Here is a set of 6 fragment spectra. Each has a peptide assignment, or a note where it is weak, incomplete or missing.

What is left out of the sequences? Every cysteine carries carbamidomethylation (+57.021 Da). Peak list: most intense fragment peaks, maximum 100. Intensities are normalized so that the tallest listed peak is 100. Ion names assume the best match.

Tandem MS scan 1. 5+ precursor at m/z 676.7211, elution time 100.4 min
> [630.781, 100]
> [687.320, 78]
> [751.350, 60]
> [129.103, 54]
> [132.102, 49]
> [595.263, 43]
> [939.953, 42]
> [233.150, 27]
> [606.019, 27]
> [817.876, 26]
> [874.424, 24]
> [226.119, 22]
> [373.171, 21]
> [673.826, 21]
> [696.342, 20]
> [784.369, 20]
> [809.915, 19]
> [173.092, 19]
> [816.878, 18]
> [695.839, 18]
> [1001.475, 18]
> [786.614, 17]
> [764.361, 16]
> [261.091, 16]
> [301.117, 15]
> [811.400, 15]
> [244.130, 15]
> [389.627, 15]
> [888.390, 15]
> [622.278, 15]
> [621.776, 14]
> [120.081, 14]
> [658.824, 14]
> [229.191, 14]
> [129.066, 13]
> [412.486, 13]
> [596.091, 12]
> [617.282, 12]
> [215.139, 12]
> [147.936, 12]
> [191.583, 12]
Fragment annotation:
- 132.102: y1 +L
- 233.150: y2 +T
- 809.915: y13^2
- 874.424: y14^2 +E
- 939.953: y15^2 +M
- 244.130: b2 +DK
- 373.171: b3 +E
- 595.263: b10^2
- 630.781: b11^2 +A
- 687.320: b12^2 +L
- 751.350: b13^2 +Q
- 816.878: b14^2 +M
- 215.139: y2-H2O
- 226.119: b2-H2O
- 621.776: b11-H2O^2
- 622.278: b11-NH3^2
- 173.092: internal-AT
- 261.091: internal-EM
Best match: DKEMAEERAEALQMELEQCREKLEEATL
How sure: 90%
PTMs: only the fixed ones
Elemental formula: C138H231N39O53S3
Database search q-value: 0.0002

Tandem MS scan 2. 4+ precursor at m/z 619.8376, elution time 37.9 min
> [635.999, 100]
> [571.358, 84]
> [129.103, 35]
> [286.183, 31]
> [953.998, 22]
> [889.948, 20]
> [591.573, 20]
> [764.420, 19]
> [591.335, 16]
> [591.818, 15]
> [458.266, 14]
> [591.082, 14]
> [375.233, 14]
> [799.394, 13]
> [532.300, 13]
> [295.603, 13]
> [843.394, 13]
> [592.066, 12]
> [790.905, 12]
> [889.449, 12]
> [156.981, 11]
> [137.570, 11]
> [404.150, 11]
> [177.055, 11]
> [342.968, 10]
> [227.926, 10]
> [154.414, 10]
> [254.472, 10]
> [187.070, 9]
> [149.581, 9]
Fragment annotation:
- 375.233: y3 +SRL
- 571.358: y5 +PV
- 286.183: y5^2
- 591.082: y21^4
- 187.070: b2 +DA
- 843.394: b8
- 889.449: b16^2
- 635.999: b17^3 +K
- 799.394: b15-NH3^2
- 591.335: y21^4 iso1
- 889.948: b16^2 iso1
Best match: DAGARKEDTSERGKLYKPVSRL
How sure: 60%
Could also be: none of these, probability 40%

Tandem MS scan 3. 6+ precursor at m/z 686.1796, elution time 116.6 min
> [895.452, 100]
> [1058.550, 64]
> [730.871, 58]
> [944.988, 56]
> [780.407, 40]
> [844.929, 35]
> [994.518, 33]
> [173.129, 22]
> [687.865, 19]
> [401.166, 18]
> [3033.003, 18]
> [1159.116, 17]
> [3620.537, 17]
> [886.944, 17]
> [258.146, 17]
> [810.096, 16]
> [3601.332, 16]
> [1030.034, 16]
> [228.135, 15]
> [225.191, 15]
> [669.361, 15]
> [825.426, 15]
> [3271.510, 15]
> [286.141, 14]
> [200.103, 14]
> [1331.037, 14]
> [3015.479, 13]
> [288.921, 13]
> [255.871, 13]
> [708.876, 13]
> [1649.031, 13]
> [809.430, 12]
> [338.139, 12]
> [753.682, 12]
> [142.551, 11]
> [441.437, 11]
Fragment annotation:
- 200.103: y4^2
- 730.871: y13^2
- 780.407: y14^2 +V
- 844.929: y15^2 +E
- 895.452: y16^2 +T
- 944.988: y17^2 +V
- 994.518: y18^2 +V
- 1030.034: y19^2 +A
- 1058.550: y20^2 +G
- 286.141: b3 +DGL
- 401.166: b4 +D
- 886.944: y16-NH3^2
- 258.146: a3
- 228.135: internal-GAV
Best match: DGLDPNRSIAADGESVAQSIGAVVTEVSSSSSRKWRHATA
How sure: 90%
PTMs: none
Elemental formula: C171H279N55O63
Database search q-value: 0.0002

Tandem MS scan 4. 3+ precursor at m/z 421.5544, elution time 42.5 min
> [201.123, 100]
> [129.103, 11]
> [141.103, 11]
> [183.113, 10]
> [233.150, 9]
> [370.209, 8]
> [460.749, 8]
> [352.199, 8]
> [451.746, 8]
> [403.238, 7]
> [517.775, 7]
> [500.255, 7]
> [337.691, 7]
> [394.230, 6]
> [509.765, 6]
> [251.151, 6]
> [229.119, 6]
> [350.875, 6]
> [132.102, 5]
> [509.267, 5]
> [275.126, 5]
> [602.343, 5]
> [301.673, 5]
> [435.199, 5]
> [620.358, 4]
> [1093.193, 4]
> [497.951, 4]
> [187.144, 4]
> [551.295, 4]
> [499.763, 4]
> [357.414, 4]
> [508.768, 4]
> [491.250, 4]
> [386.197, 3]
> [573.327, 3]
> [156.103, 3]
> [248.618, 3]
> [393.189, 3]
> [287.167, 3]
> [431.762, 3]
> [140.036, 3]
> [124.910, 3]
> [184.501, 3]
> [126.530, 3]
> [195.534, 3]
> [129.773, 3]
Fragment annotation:
- 132.102: y1 +L
- 233.150: y2 +T
- 370.209: y3 +H
- 620.358: y5 +HL
- 403.238: y7^2 +GK
- 460.749: y8^2 +D
- 517.775: y9^2 +N
- 229.119: b2 +DL
- 352.199: y3-H2O
- 602.343: y5-H2O
- 301.673: y5-H2O^2
- 394.230: y7-H2O^2
- 451.746: y8-H2O^2
- 508.768: y9-H2O^2
- 201.123: a2
- 251.151: internal-HL
Best match: DLNDGKHLHTL
How sure: 99%
PTMs: none
Elemental formula: C54H87N17O18
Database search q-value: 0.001

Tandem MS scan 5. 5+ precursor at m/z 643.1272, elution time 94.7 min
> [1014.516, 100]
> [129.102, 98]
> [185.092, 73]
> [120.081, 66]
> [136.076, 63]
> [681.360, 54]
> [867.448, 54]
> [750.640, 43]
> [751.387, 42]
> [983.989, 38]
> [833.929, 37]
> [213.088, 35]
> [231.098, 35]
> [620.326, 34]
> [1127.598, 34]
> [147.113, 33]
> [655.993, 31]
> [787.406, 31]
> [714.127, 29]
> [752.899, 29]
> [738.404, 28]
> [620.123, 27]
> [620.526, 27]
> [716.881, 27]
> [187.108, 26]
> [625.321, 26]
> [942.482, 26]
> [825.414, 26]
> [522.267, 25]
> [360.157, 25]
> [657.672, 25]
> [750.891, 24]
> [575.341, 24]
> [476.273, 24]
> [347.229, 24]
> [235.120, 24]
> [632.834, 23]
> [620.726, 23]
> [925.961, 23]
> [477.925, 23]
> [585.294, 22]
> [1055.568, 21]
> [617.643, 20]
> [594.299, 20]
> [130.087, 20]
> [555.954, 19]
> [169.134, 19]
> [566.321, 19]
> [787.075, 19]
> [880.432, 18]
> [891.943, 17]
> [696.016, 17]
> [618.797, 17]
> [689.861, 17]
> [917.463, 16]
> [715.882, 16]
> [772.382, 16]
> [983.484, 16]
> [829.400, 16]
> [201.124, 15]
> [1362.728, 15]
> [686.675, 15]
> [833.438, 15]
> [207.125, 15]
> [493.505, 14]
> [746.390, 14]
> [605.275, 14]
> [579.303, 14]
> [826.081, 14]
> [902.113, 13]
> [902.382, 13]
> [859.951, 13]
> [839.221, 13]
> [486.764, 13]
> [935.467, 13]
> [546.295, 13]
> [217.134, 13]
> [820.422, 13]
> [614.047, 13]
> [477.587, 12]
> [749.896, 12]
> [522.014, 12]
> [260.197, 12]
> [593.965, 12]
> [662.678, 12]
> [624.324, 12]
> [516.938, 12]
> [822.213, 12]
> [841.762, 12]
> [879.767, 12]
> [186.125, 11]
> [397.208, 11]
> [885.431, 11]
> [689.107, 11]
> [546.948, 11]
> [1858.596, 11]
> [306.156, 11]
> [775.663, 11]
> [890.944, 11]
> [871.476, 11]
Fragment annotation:
- 147.113: y1 +K
- 260.197: y2 +L
- 347.229: y3 +S
- 476.273: y4 +E
- 575.341: y5 +V
- 738.404: y6 +Y
- 867.448: y7 +E
- 1014.516: y8 +F
- 1127.598: y9 +I
- 632.834: y10^2 +H
- 681.360: y11^2 +P
- 716.881: y12^2 +A
- 833.929: y14^2 +YA
- 983.484: y17^2 +PSD
- 655.993: y17^3
- 620.123: y27^5
- 213.088: b2 +DP
- 360.157: b3 +F
- 715.882: b13^2
- 477.587: b13^3
- 593.965: b16^3 +DYA
- 925.961: b17^2 +A
- 617.643: b17^3
- 825.414: b22^3
- 879.767: b23^3 +Y
- 129.102: y1-H2O
- 130.087: y1-NH3
- 624.324: y10-NH3^2
- 185.092: a2
- 186.125: internal-KG
- 201.124: internal-SL
- 207.125: internal-PH-CO
- 235.120: internal-PH
- 306.156: internal-APH
- 120.081: imm. F
- 136.076: imm. Y
- 594.299: b16^3 iso1
- 620.326: y27^5 iso1
- 620.526: y27^5 iso2
- 620.726: y27^5 iso3
Best match: DPFVKNTKGKMPSDYAAPHIFEYVESLK
How sure: 99%
PTMs: none
Elemental formula: C148H223N35O43S
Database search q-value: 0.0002

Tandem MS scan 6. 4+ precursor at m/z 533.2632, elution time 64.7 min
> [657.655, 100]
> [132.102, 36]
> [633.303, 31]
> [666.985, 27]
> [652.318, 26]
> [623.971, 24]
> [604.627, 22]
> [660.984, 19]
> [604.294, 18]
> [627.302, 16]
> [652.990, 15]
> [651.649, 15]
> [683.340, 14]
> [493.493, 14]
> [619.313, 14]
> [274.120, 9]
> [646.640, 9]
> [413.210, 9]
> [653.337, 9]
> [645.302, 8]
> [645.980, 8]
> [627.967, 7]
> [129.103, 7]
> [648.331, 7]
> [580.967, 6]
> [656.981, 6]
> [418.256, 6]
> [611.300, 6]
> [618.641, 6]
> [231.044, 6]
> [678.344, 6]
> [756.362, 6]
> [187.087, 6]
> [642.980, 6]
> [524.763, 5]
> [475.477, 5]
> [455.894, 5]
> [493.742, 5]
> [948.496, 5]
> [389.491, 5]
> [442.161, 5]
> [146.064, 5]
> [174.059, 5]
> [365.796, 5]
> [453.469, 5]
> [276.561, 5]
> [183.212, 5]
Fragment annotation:
- 132.102: y1 +L
- 678.344: y6
- 174.059: b1 +(ac)-M
- 645.302: b5
- 619.313: b10^2
- 413.210: b10^3
- 683.340: b12^2 +AG
- 455.894: b12^3
- 604.294: b16^3
- 633.303: b17^3 +S
- 666.985: b18^3 +T
- 627.302: b5-H2O
- 146.064: a1
- 604.627: b16^3 iso1
Best match: (ac)-MDRLSHLRGEAGSSRDSTL
How sure: 90%
PTMs: acetylation on the N-terminus
Elemental formula: C85H144N30O32S
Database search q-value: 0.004

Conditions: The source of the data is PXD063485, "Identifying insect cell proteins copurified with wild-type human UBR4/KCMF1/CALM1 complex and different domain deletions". The sample material stems from Trichoplusia ni. Recorded for this sample: strain: High Five cells; material: purified recombinant human UBR4/KCMF1/CALM1 complex with copurified insect proteins; extract: HisTrap affinity and size-exclusion purification. The digestion used Asp-N. The spectra come from Orbitrap Exploris 480, and fragmentation was by HCD.